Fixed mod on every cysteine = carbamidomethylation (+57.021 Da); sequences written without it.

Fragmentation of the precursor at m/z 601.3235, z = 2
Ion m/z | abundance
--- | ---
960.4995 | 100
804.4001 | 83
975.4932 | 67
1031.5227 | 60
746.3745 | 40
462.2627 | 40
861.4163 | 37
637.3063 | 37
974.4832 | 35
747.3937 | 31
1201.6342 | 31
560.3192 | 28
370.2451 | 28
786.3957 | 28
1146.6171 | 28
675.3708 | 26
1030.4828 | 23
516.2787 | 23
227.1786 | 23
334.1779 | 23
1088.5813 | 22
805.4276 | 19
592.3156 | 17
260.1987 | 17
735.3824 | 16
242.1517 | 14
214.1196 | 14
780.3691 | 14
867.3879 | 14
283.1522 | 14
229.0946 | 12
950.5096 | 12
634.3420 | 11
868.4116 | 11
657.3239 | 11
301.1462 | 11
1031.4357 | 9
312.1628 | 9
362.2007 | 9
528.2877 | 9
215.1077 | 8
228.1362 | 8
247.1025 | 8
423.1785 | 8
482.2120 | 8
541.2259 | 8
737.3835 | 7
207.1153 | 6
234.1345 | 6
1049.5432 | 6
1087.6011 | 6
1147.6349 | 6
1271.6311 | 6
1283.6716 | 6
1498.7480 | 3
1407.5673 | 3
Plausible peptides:
1. GLAGVENVSDLK, 0.99
Modifications: none; Mass error: -2.1 ppm; Cleavages seen: 6 of 11
Fragment ions: y2 (260.1987) | y4 (462.2627) | y6 (675.3708) | y7 (804.4001) | y9 (960.4995) | y10 (1031.5227) | y10++ (516.2787) | b3 (242.1517) | y7-H2O (786.3957) | parent-H2O++ (592.3156) | int AGV (228.1362)

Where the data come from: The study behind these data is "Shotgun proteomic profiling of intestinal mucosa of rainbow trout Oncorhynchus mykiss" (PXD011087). The analysed material came from Oncorhynchus mykiss. Sample details: material: posterior intestinal mucosa; treatment: mock exposure (sterile tryptic soya broth); time: 3 days post exposure; extract: FASP tryptic digest. Digestion was done with trypsin. Analysis was carried out on TripleTOF 5600.